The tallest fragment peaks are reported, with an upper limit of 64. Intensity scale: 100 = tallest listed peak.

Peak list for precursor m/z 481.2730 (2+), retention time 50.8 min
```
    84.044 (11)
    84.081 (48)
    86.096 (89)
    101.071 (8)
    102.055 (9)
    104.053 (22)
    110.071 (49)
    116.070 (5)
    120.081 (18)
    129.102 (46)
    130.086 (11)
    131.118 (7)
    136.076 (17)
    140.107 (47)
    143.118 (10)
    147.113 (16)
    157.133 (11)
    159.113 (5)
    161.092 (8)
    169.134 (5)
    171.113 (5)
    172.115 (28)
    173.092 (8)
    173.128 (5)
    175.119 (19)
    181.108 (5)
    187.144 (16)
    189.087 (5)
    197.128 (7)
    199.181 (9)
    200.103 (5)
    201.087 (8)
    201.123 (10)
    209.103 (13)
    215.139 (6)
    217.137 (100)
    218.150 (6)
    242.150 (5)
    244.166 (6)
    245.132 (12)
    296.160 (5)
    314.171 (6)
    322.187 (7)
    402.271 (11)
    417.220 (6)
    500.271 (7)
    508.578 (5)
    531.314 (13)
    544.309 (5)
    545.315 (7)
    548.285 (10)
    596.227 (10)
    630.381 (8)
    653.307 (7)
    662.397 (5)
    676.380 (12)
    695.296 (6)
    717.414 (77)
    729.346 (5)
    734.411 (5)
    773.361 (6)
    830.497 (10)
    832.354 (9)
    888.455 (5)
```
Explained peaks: y1 147.113 | y2 218.150 | y3 402.271 | y4 531.314 | y5 630.381 | y6 717.414 | y7 830.497 | b2 245.132 | y1-H2O 129.102 | y1-NH3 130.086 | y2-NH3 201.123 | a2 217.137 | SVEK[+56.0262] internal 500.271 | immonium E-H2O 84.044 | immonium K-NH3 84.081 | immonium L/I 86.096 | immonium E 102.055 | immonium M 104.053
First choice: MISVEK[+56.0262]AK - probable, 90%
Modifications: propionylation on K6 | Elemental formula: C42H76N10O13S | Monoisotopic mass: 960.5314 Da | Bonds covered: 7 of 7 | Measured neutral mass: 960.531 Da

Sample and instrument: Species listed for the study: Escherichia coli and Homo sapiens. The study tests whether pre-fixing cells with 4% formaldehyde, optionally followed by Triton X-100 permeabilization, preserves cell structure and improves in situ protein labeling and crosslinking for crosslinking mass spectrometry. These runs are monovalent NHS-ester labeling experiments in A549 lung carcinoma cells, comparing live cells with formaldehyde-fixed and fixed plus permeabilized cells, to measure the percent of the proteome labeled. Sample conditions: strain: A549; material: cells; treatment: 4% formaldehyde fixation; dose: 1 mM labeling reagent; time: 30 min labeling; medium: Ham's F-12K with 10% FBS. Protease for the digest: trypsin. Note that the data were acquired on Orbitrap Eclipse with HCD fragmentation.